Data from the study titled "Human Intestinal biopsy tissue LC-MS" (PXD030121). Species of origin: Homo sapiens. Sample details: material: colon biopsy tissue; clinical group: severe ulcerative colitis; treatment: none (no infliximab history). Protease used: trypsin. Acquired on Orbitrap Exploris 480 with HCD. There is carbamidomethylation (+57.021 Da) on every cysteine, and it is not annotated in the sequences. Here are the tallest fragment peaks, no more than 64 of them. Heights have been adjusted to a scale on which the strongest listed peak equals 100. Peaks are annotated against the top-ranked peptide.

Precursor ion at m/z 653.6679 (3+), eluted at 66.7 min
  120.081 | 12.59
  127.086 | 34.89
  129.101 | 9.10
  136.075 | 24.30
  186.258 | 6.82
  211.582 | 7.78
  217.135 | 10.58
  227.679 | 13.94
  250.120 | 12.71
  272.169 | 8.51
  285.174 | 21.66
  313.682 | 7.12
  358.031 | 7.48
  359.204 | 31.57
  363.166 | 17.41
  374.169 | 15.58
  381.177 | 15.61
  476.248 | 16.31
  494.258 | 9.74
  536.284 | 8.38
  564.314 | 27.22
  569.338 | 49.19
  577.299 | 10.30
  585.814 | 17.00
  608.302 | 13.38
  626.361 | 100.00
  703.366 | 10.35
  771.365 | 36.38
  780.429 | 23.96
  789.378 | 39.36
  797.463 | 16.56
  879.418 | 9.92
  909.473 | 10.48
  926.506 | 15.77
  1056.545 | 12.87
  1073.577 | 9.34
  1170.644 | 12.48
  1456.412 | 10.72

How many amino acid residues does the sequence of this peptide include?
Number of residues: 17.

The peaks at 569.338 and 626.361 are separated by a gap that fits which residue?
Gap of 57.023 observed, consistent with residue mass 57.021 for glycine (G).

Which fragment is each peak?
626.361 [y6], 569.338 [y5], 789.378 [b7], 771.365 [b7-H2O], 359.204 [y3], 136.075 [imm Y], 780.429 [y7-NH3], 285.174 [y5 2+], 585.814 [y10 2+], 797.463 [y7], 926.506 [y8], 381.177 [b4-H2O], 374.169 [PFE internal], 608.302 [b6-H2O], 1056.545 [y9-NH3], 120.081 [imm F], 1170.644 [y10], 909.473 [y8-NH3], 577.299 [y10-NH3 2+], 494.258 [b5-H2O], 1073.577 [y9], 272.169 [y2], 313.682 [y6 2+]

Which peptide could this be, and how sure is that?
1. EPATINYPFEK[Carbamyl]GPLSPR, 0.90

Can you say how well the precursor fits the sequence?
The deviation from the calculated m/z of 653.6705 is -4.0 ppm.